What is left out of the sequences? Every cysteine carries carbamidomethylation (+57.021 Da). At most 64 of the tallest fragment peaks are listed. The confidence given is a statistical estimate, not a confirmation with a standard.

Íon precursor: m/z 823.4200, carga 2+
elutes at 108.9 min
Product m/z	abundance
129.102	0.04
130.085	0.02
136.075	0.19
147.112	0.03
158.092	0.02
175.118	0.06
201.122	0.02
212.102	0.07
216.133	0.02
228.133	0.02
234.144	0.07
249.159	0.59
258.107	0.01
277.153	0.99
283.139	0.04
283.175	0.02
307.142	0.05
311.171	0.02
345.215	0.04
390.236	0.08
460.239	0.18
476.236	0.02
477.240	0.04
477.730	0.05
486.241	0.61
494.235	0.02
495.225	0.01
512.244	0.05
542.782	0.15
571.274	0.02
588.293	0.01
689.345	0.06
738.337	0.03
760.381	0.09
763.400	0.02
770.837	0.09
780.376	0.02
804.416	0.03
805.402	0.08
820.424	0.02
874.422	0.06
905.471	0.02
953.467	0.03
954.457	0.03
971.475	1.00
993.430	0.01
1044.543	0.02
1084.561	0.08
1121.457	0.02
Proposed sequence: [+42.0106]-DKYLIPNATQPESK
Confidence in the match: 98%
Precursor mass error: -6.3 ppm; Share of listed intensity explained: 87%; Bond coverage: 9 of 13; Organism: Homo sapiens; Observed mass: 1644.825 Da; Order not fixed by the main ion series: D1-L4, P11-E12
Peak labels:
- y1-18, 129.102
- y1-17, 130.085
- imm. Y, 136.075
- y1, 147.112
- internal-PN, 212.102
- y2-18, 216.133
- y2, 234.144
- internal-YL-28, 249.159
- internal-YL, 277.153
- internal-PNA, 283.139
- internal-YLI, 390.236
- y4, 460.239
- y9-18^2, 477.240
- y9-17^2, 477.730
- y9^2, 486.241
- internal-PNATQ, 512.244
- y10^2, 542.782
- y5-17, 571.274
- y5, 588.293
- y6, 689.345
- y7, 760.381
- y8, 874.422
- y9-18, 953.467
- y9-17, 954.457
- y9, 971.475
- y10, 1084.561

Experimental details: The biological material was derived from Homo sapiens. Experimental condition: material: glioblastoma cell line cells. How were the ions fragmented? By HCD.